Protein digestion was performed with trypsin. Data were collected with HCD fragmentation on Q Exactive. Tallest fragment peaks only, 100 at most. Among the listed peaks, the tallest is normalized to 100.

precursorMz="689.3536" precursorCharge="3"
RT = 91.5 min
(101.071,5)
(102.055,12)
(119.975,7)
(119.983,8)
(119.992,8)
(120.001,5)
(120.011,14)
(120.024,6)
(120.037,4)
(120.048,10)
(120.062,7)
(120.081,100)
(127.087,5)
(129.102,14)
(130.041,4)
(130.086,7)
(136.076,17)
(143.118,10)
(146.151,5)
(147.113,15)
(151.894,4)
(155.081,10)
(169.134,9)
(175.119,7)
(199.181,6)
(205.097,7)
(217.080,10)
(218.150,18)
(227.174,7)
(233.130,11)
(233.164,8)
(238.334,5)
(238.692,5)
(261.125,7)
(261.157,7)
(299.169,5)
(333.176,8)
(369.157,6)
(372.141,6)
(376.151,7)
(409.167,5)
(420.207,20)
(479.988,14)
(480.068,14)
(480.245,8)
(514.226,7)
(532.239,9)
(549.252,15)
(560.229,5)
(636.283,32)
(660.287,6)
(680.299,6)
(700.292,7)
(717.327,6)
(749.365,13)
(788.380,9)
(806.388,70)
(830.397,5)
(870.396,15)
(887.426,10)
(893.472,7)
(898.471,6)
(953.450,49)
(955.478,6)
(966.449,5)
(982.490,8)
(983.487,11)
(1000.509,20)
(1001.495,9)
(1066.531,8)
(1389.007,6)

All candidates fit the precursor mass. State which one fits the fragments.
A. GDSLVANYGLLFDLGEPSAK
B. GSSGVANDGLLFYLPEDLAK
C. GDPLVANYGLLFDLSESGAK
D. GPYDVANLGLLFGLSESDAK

D, which is GPYDVANLGLLFGLSESDAK.

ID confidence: 0.99
What each peak is: 102.055: E immonium, 120.081: F immonium, 127.087: a2, 129.102: y1-H2O, 130.086: y1-NH3, 136.076: Y immonium, 147.113: y1, 155.081: b2, 199.181: LL-CO internal, 205.097: FG internal, 217.080: SE internal, 218.150: y2, 227.174: LL internal, 233.130: PY-CO internal, 233.164: LF-CO internal, 261.125: PY internal, 261.157: LF internal, 299.169: ANL internal, 333.176: y3, 376.151: PYD internal, 420.207: y4, 514.226: b5-H2O, 532.239: b5, 549.252: y5, 636.283: y6, 700.292: b7-NH3, 749.365: y7, 788.380: y8-H2O, 806.388: y8, 830.397: b8, 870.396: b9-NH3, 887.426: b9, 953.450: y9, 982.490: b10-H2O, 983.487: b10-NH3, 1000.509: b10, 1066.531: y10